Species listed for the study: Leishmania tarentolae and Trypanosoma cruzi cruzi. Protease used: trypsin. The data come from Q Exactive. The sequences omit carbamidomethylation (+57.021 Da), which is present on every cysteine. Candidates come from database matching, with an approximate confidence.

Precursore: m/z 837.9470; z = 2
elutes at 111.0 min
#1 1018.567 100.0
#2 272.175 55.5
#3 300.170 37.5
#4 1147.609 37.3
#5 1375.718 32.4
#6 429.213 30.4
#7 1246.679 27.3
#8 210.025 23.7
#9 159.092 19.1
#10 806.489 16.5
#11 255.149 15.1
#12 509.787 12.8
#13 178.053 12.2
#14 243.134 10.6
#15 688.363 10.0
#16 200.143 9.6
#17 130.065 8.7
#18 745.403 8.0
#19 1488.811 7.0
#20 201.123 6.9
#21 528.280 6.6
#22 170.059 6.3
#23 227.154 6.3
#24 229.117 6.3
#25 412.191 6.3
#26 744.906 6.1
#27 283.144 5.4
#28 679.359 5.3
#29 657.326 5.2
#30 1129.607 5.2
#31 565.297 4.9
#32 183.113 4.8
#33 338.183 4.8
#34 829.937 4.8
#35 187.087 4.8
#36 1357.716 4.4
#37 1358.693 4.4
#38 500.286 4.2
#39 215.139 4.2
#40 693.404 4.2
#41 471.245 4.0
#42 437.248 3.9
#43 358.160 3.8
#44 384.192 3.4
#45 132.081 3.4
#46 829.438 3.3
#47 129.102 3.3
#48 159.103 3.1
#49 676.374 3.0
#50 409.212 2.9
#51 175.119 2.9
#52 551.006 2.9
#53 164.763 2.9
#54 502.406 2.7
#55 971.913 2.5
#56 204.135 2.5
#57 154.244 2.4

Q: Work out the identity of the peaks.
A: y1 +R = 175.12 | y2 +Y = 338.18 | y3 +V = 437.25 | y5 +QK = 693.40 | y6 +I = 806.49 | y8 +PD = 1018.57 | y8++ = 509.79 | y9 +E = 1147.61 | y10 +V = 1246.68 | y11 +E = 1375.72 | y11++ = 688.36 | y12 +L = 1488.81 | y12++ = 744.91 | b2 +WL = 300.17 | b3 +E = 429.21 | b4 +V = 528.28 | b5 +E = 657.33 | y5-NH3 = 676.37 | y9-H2O = 1129.61 | y11-H2O = 1357.72 | y11-NH3 = 1358.69 | y11-H2O++ = 679.36 | a2 = 272.18 | a4 = 500.29 | prec-NH3++ = 829.44 | int. EV-CO = 201.12 | int. LE-CO = 215.14 | int. EV = 229.12 | int. LE = 243.13 | int. EVE = 358.16 | int. LEVE = 471.25 | immonium W = 159.09 | y12++ isotope = 745.40 | prec-NH3++ isotope = 829.94

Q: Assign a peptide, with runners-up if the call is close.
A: WLEVEPDIQKVYR
Confidence in the match: 0.99
Other possibilities: -

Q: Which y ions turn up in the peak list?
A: y1, y2, y3, y5, y6, y8, y9, y10, y11 and y12.

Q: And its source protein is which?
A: Uncharacterized protein (C3747_37g43, A0A2V2X1D8, Trypanosoma cruzi), residues 100 to 112.

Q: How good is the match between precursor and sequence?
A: Compared with the calculated m/z (837.9461), the error amounts to +1.0 ppm.

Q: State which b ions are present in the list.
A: b2, b3, b4 and b5.